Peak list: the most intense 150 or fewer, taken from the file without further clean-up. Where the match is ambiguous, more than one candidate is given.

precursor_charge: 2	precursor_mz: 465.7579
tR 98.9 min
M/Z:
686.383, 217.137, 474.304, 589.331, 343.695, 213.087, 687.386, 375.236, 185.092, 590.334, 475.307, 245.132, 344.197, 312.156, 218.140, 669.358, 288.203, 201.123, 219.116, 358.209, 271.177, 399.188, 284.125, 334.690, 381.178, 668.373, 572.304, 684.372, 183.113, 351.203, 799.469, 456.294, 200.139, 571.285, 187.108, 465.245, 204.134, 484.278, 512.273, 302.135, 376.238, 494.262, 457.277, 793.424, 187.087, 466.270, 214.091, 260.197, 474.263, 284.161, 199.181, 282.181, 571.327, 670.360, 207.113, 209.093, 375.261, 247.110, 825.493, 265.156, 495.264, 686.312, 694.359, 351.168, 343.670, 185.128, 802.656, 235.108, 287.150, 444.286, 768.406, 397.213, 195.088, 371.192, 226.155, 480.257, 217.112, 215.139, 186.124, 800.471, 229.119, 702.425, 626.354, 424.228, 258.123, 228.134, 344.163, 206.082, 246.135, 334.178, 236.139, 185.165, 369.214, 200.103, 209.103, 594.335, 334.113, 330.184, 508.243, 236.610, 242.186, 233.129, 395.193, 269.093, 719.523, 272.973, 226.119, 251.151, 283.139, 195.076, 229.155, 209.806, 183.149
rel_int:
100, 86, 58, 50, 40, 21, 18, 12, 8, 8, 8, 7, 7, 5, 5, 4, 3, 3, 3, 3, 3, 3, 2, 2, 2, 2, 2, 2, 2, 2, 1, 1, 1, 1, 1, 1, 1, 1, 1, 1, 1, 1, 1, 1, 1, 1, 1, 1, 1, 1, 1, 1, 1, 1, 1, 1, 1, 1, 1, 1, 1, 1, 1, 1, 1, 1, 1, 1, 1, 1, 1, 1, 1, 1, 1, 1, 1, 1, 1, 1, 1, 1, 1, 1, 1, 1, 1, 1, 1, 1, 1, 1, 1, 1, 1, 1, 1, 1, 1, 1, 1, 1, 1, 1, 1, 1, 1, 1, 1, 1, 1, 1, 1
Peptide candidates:
  MIPDVSLR, 99%
Molecular formula: C40H71N11O12S; Theoretical neutral mass: 929.5004 Da; Precursor mass error: +0.9 ppm; Matched intensity: 90%; Bond coverage: 6 of 7; Species: Chlorobaculum tepidum; Order not shown by the fragments: L7-R8
Ion assignments: [(183.113, "internal SL-H2O"), (185.092, "internal PD-CO"), (187.108, "internal VS"), (201.123, "internal SL"), (213.087, "internal PD"), (214.091, "internal PD iso1"), (217.137, "a2"), (218.140, "a2 iso1"), (245.132, "b2"), (246.135, "b2 iso1"), (271.177, "y2-NH3"), (284.125, "internal DVS-H2O"), (288.203, "y2"), (302.135, "internal DVS"), (312.156, "internal PDV"), (334.690, "y6-H2O++"), (343.695, "y6++"), (344.197, "y6++ iso1"), (358.209, "y3-NH3"), (375.236, "y3"), (376.238, "y3 iso1"), (399.188, "internal PDVS"), (456.294, "y4-H2O"), (457.277, "y4-NH3"), (474.304, "y4"), (475.307, "y4 iso1"), (512.273, "internal PDVSL"), (572.304, "y5-NH3"), (589.331, "y5"), (590.334, "y5 iso1"), (668.373, "y6-H2O"), (669.358, "y6-NH3"), (670.360, "y6-NH3 iso1"), (686.383, "y6"), (687.386, "y6 iso1"), (799.469, "y7"), (800.471, "y7 iso1")]

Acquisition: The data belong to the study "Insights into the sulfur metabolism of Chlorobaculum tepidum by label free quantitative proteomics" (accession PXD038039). Sample origin: Chlorobaculum tepidum TLS. Sample conditions: material: whole cell lysate; time: 20 hours post incubation. The protein sample was treated with trypsin for digestion. Fragmentation was carried out by HCD.